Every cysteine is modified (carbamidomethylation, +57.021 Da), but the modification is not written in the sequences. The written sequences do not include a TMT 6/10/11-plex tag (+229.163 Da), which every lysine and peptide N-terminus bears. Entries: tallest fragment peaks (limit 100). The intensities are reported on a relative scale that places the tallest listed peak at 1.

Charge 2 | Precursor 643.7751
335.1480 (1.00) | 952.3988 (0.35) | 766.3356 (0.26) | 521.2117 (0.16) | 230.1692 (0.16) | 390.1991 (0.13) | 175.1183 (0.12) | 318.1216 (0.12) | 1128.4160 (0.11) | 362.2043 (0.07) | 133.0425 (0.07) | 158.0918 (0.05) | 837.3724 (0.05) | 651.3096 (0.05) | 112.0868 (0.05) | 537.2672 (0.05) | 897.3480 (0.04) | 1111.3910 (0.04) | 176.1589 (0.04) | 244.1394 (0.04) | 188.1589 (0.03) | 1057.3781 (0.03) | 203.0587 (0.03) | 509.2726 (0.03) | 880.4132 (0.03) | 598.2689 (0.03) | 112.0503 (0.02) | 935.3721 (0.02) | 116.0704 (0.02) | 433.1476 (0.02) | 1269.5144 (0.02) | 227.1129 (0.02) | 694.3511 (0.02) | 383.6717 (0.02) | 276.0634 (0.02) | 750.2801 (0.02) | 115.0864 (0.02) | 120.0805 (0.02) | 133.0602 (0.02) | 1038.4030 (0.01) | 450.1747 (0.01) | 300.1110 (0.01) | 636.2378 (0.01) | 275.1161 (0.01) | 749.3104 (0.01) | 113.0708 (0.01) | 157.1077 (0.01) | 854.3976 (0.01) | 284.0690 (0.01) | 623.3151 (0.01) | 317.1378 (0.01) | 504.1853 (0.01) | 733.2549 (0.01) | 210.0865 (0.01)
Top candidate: CFNDADCR, 99%
Molecular formula: C48[13C]4H80N15[15N]O18S2 | Theoretical neutral mass: 1285.5382 Da | Mass error: -2.0 ppm | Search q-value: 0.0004 | Observed mass: 1285.536 Da | Stretches of unproven order: none
Assigned peaks: 112.0868 Imm-R-NH3, 120.0805 Imm-F, 133.0425 Imm-C(cam), 157.1077 y1-H2O+, 158.0918 y1-NH3+, 175.1183 y1+, 230.1692 whole tag, 276.0634 int(DC), 317.1378 y2-H2O+, 318.1216 y2-NH3+, 335.1480 y2+, 362.2043 a1+, 390.1991 b1+, 433.1476 y3-NH3+, 450.1747 y3+, 504.1853 y4-NH3+, 509.2726 a2+, 521.2117 y4+, 537.2672 b2+, 623.3151 a3+, 636.2378 y5+, 651.3096 b3+, 733.2549 y6-NH3+, 749.3104 b4-NH3+, 750.2801 y6+, 766.3356 b4+, 837.3724 b5+, 897.3480 y7+, 935.3721 b6-NH3+, 952.3988 b6+

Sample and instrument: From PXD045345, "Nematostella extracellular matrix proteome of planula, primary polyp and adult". The sample material stems from Nematostella vectensis. The sample: material: decellularized mesoglea (extracellular matrix). The peptides result from digestion with trypsin. These spectra were measured on Q Exactive.